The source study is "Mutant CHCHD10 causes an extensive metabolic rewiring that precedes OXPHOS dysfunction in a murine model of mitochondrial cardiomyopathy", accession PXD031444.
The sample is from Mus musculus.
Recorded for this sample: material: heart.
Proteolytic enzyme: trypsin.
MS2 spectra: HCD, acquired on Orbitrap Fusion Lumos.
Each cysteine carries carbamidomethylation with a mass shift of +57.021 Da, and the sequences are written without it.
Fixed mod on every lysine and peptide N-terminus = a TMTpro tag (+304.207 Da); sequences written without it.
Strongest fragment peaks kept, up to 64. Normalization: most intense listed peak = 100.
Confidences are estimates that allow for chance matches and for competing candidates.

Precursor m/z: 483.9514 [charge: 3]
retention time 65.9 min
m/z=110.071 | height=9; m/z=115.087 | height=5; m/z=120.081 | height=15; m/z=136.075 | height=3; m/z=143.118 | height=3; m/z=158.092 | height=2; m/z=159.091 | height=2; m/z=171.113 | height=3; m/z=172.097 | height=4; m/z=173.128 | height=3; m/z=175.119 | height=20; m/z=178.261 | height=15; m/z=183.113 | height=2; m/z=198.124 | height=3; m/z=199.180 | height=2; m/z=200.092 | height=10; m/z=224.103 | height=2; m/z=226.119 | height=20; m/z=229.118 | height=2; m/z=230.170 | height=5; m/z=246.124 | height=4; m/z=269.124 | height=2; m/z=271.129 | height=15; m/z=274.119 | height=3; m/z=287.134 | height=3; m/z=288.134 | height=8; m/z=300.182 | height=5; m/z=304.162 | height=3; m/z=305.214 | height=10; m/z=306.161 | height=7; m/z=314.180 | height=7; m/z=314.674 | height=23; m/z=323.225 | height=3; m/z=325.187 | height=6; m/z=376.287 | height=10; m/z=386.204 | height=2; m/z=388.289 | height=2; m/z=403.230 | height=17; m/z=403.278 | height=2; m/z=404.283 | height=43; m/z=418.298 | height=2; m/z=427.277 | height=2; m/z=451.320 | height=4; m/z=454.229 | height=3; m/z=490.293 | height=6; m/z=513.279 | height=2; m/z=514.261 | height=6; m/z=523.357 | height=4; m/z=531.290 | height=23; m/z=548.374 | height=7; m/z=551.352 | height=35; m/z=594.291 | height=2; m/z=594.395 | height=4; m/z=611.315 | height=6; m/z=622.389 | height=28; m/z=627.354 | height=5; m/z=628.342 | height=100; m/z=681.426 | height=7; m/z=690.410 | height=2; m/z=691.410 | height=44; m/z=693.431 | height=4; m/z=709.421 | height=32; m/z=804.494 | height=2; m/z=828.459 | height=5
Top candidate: VFASLPQVER (confidence 0.99)
Modified residues: only the fixed ones | Elemental formula: C60[13C]7H109N15[15N]2O18 | Share of listed intensity explained: 76% | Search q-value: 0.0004 | Protein: WD repeat-containing protein 1 (Wdr1, O88342) | Taxon: Mus musculus
Labelled peaks:
* 120.081 = immonium F
* 158.092 = y1-NH3
* 175.119 = y1
* 198.124 = internal-PQ-CO
* 226.119 = internal-PQ
* 229.118 = internal-VE
* 287.134 = y2-NH3
* 304.162 = y2
* 305.214 = whole tag
* 306.161 = y5-NH3++
* 314.674 = y5++
* 325.187 = internal-PQV
* 376.287 = a1
* 386.204 = y3-NH3
* 403.230 = y3
* 404.283 = b1
* 454.229 = internal-PQVE
* 513.279 = y4-H2O
* 514.261 = y4-NH3
* 523.357 = a2
* 531.290 = y4
* 551.352 = b2
* 594.395 = a3
* 611.315 = y5-NH3
* 622.389 = b3
* 628.342 = y5
* 681.426 = a4
* 691.410 = b4-H2O
* 709.421 = b4
* 804.494 = b5-H2O
* 828.459 = y7